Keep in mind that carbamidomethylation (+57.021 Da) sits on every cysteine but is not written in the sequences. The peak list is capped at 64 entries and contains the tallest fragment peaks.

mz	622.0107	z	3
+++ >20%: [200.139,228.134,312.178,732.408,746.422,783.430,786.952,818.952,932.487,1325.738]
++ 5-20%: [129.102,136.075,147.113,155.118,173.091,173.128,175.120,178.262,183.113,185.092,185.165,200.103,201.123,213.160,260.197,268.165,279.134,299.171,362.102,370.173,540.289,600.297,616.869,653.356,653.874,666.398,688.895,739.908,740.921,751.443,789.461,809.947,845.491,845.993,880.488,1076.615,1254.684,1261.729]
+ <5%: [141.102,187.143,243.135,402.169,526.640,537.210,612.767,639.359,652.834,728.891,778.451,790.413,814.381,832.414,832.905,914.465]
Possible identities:
#1 NIASM[Oxidation]VRPGGLLVIDHR (almost certain, 99%)
PTMs: oxidation on M5; Calculated monoisotopic mass: 1863.0149 Da; Error: -2.5 ppm; Share of listed intensity explained: 51%; Cleavages seen: 10 of 16; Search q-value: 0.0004; Protein match: Glycine N-methyltransferase (Gnmt, Q9QXF8); Location: 160-176; Protein's organism: Mus musculus; Neutral mass: 1863.010 Da
What each peak is:
175.120  y1
185.165  LV-CO internal
200.139  a2
213.160  LV internal
228.134  b2
299.171  b3
312.178  y2
540.289  y4
616.869  y11++
639.359  y5
653.874  b13-H2O++
666.398  y12++
739.908  y13++
783.430  y14++
786.952  y15-CH4SO++
809.947  y15-H2O++
818.952  y15++
1076.615  y10

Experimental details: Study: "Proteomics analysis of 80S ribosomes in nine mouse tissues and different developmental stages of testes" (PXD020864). The specimen is from Mus musculus. Sample conditions: material: liver; time: adult; extract: 80S ribosome (monosome) proteins. The peptides come from proteins digested with trypsin. Spectra were acquired by HCD fragmentation; the instrument was Orbitrap Fusion Lumos.